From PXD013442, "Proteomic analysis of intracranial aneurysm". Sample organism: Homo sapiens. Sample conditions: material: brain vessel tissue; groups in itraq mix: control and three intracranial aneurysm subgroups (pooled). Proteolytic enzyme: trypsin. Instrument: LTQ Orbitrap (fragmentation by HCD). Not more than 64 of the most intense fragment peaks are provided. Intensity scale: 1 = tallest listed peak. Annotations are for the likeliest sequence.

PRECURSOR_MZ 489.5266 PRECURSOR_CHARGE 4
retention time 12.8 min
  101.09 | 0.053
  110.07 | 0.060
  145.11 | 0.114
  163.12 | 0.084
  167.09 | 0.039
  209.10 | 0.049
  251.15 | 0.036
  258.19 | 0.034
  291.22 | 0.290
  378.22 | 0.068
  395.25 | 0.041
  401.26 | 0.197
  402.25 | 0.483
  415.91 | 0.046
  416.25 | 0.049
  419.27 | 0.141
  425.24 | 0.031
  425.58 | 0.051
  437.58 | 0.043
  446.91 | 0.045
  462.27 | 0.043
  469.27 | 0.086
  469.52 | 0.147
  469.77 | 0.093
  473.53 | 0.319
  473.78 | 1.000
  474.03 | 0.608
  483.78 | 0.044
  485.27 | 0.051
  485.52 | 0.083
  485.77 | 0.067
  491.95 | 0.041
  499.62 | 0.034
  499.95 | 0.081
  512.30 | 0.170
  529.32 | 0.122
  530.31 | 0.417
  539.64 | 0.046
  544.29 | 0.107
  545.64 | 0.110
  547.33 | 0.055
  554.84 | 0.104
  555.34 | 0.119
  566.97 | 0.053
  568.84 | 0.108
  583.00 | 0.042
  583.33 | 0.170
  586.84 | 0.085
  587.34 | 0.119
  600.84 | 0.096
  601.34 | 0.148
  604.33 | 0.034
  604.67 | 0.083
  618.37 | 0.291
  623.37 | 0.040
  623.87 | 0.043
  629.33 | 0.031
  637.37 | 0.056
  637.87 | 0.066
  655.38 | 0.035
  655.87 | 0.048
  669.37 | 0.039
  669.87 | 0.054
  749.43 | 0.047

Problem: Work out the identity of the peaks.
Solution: 110.07 -> Imm-H, 145.11 -> tag ion, 258.19 -> b1, 291.22 -> y1, 378.22 -> y5^2, 395.25 -> b2, 401.26 -> y2-H2O, 402.25 -> y2-NH3, 419.27 -> y2, 473.53 -> precursor-CH4SO^4, 485.27 -> precursor-NH3^4, 485.52 -> precursor-NH3^4 M+1, 485.77 -> precursor-NH3^4 M+2, 491.95 -> y10^3, 529.32 -> y3-H2O, 530.31 -> y3-NH3, 544.29 -> b7^2, 547.33 -> y3, 600.84 -> b8^2, 601.34 -> y4-NH3, 618.37 -> y4, 655.38 -> y9-NH3^2, 669.37 -> b9^2, 669.87 -> b9^2 M+1

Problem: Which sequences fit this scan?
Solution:
- (+144.10)-LHSM(+15.99)K(+144.10)EGIHAQQK(+144.10): 0.99